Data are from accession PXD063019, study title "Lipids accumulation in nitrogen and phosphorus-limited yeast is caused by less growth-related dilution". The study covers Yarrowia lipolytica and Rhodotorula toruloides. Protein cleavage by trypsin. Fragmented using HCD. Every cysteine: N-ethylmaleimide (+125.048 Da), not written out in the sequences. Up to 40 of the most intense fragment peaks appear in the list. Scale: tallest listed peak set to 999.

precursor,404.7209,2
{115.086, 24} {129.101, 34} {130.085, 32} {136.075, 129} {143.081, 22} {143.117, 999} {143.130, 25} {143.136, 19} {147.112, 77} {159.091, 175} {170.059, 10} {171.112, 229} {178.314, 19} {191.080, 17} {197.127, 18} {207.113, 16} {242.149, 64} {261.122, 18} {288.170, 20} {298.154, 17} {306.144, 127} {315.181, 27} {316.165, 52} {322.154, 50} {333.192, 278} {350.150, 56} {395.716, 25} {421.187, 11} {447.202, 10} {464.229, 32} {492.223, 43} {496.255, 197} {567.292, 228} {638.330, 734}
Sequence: GLAAYWK
How sure: very high
Other possibilities: none found
Chemical formula: C40H57N9O9 | Calculated mass: 807.4279 Da | Precursor neutral mass: 807.427 Da | Order taken from the database: G1-L2
Fragment ions:
a2 143.117
y5 638.330
y2 333.192
b2 171.112
y4 567.292
y3 496.255
imm. W 159.091
imm. Y 136.075
AAY internal 306.144
y1 147.112
b3 242.149
YW internal 350.150
y2-17 316.165
YW-28 internal 322.154
AAYW internal 492.223
y1-18 129.101
y1-17 130.085
y2-18 315.181
precursor-18^2 395.716
AA-28 internal 115.086
AA internal 143.081
AYW internal 421.187